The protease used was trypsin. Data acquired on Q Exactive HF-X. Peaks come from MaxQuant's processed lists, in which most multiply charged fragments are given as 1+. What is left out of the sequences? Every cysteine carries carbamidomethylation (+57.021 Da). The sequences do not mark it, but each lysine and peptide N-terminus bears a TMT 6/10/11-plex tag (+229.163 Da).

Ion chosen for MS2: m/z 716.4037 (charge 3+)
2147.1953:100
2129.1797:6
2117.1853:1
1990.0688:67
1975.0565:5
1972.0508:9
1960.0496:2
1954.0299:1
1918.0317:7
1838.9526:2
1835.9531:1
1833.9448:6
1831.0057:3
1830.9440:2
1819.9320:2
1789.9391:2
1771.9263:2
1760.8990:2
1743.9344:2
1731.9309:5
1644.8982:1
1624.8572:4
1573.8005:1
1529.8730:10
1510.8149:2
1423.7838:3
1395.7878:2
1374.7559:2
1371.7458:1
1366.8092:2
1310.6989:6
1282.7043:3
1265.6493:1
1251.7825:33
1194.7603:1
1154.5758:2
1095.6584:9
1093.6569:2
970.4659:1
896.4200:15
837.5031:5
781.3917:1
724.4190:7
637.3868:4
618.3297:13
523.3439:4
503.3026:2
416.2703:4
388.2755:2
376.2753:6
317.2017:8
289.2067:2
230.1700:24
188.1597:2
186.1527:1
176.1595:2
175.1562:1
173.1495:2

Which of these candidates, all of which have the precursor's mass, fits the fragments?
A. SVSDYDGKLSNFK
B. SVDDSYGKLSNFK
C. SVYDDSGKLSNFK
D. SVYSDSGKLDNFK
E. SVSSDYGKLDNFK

A. Matches (b and y ions) = 23 for A, 17 for B, 17 for C, 14 for D and 14 for E.

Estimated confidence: 0.99
Ions assigned: [(230.1700, "whole tag"), (289.2067, "a1"), (317.2017, "b1"), (376.2753, "y1"), (388.2755, "a2"), (416.2703, "b2"), (503.3026, "b3"), (523.3439, "y2"), (618.3297, "b4"), (637.3868, "y3"), (724.4190, "y4"), (781.3917, "b5"), (837.5031, "y5"), (896.4200, "b6"), (1194.7603, "y6"), (1251.7825, "y7"), (1282.7043, "a8"), (1310.6989, "b8"), (1366.8092, "y8"), (1395.7878, "a9"), (1423.7838, "b9"), (1510.8149, "b10"), (1529.8730, "y9"), (1624.8572, "b11"), (1644.8982, "y10"), (1731.9309, "y11"), (1743.9344, "a12"), (1771.9263, "b12"), (1831.0057, "y12"), (2147.1953, "precursor")]